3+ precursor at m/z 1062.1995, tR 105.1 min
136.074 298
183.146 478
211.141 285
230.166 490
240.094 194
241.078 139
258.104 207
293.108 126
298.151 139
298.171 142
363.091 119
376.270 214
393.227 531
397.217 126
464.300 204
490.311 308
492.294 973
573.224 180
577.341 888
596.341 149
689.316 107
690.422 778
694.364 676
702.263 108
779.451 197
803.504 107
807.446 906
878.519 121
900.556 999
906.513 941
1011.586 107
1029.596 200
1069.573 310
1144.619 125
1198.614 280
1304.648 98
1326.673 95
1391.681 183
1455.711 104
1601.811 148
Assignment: (tmt)-YVW(ox)LVYEQEQPLSC(cam)DEPILSNK(tmt) [0.90]
Monoisotopic mass: 3183.6204 Da; Precursor error: -13.7 ppm; Backbone bonds with an ion: 20 of 21; Protein: Phosphatidylethanolamine-binding protein 1 (Pebp1, P70296); Residues: 120-141; Order taken from the database: P11-L12
Ion assignments:
136.074	imm Y
183.146	int PL-CO
211.141	int PL
230.166	whole tag
240.094	int EQ-H2O
258.104	int EQ
293.108	int YE
298.171	int PLS
363.091	int SC(cam)D
376.270	y1
393.227	b1
464.300	a2
490.311	y2
492.294	b2
573.224	int PLSC(cam)D
577.341	y3
690.422	y4
694.364	b3
702.263	int PLSC(cam)DE
779.451	a4
803.504	y5
807.446	b4
878.519	a5
900.556	y6
906.513	b5
1011.586	y7-H2O
1029.596	y7
1069.573	b6
1144.619	y8
1198.614	b7
1304.648	y9
1326.673	b8
1391.681	y10
1455.711	b9
1601.811	y12

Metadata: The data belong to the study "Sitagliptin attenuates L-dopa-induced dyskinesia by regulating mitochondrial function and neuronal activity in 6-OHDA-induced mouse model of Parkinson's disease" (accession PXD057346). The sample under study is from Mus musculus. The digest was prepared with trypsin. The spectra come from Orbitrap Exploris 240, and fragmentation was by HCD.